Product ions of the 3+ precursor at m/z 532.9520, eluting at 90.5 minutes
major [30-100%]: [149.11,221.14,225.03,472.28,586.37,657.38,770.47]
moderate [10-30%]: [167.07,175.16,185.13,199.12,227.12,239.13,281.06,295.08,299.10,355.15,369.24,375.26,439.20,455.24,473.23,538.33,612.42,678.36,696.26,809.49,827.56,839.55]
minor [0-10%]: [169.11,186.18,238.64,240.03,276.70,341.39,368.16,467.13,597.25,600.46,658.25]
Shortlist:
1. APAAGAVASMLANPSLR (confidence 0.99)
Modifications: none; Chemical formula: C68H117N21O21S; Monoisotopic mass: 1595.8454 Da; Cleavages seen: 11 of 16; Protein match: HECT-type E3 ubiquitin transferase (AB1Y20_007617, A0AB34IW00); Organism: Prymnesium parvum; Order not fixed by the main ion series: A1-P2, A3-G5, A8-S9, S15-L16
Fragment matches: y1 at 175.16 | y3 at 375.26 | y4 at 472.28 | y5 at 586.37 | y6 at 657.38 | y7 at 770.47 | b2 at 169.11 | b5 at 368.16 | b6 at 439.20 | b7 at 538.33 | b9 at 696.26 | b10 at 827.56 | b9-H2O at 678.36 | y4 M+1 at 473.23 | y6 M+1 at 658.25

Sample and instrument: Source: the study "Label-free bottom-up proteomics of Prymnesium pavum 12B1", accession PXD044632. The specimen is from Prymnesium parvum. Experimental condition: strain: 12B1; material: lyophilized cell pellet; extract: tryptic peptides (urea/SDS lysate). Digestion of the proteins employed trypsin. MS2 spectra: HCD, acquired on Orbitrap Fusion. MS2 resolution: low (0.5 m/z tolerance).